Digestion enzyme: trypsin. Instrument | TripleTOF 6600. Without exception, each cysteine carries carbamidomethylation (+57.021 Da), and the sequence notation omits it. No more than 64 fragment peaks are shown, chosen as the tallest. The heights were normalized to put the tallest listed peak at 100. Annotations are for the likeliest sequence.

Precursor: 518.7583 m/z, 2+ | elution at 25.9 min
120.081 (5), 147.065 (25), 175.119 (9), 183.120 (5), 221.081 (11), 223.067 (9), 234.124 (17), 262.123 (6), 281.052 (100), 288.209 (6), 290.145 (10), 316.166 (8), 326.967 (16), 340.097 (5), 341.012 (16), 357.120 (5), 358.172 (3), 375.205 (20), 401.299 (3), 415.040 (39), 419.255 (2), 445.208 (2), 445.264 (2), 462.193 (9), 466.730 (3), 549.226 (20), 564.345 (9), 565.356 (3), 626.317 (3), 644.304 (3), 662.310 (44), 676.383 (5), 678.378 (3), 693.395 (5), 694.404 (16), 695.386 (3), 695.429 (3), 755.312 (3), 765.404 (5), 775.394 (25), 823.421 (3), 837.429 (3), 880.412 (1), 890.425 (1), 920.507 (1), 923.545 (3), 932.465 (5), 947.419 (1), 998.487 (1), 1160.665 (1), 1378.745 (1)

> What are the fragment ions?
- 175.12: y1
- 290.15: y2
- 462.19: y4
- 549.23: y5
- 662.31: y6
- 775.39: y7
- 262.12: b2
- 375.21: b3
- 644.30: y6-H2O
- 358.17: b3-NH3
- 234.12: a2
- 120.08: imm F

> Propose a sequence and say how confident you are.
{"NFLISGDDR": 0.99}

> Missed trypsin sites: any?
None were missed.

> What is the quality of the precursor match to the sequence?
Against the calculated m/z of 518.7565, the error is +3.4 ppm.